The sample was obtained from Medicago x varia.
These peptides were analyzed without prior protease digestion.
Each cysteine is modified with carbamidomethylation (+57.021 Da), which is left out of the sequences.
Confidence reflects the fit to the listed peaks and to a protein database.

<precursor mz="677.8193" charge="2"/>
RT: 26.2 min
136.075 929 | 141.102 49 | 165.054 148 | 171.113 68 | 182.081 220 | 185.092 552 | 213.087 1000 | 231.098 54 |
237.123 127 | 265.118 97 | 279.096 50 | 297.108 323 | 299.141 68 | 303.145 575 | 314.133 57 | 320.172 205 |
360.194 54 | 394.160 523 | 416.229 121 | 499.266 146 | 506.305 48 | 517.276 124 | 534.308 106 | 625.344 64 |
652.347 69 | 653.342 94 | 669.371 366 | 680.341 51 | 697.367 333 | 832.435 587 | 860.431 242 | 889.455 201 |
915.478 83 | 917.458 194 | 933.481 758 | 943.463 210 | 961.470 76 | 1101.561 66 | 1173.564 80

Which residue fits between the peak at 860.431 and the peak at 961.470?
For a gap of 101.039, the match is threonine (T), with residue mass 101.048.

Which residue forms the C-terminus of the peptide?
Y = tyrosine.

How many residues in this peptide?
Peptide length = 10 residues.

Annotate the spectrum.
y1+ +Y	182.081
y2+ +D	297.108
y3+ +P	394.160
b2+ +YR	320.172
b4+ +LT	534.308
b5+ +Y	697.367
b6+ +Y	860.431
b7+ +T	961.470
b9+ +PD	1173.564
y2-H2O+	279.096
b2-NH3+	303.145
b3-NH3+	416.229
b4-NH3+	517.276
b5-NH3+	680.341
b7-H2O+	943.463
a4+	506.305
a5+	669.371
a6+	832.435
a7+	933.481
int(PD-CO)	185.092
int(PD)	213.087
int(TY-CO)	237.123
int(TY)	265.118
int(TPD)	314.133
Y immonium	136.075

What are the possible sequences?
YRLTYYTPDY
Confidence: 99%
Other possibilities: n/a

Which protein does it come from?
Ribulose bisphosphate carboxylase large chain (rbcL, P04991, Medicago sativa), residues 20 to 29 (not unique: other genes encoding it, 8).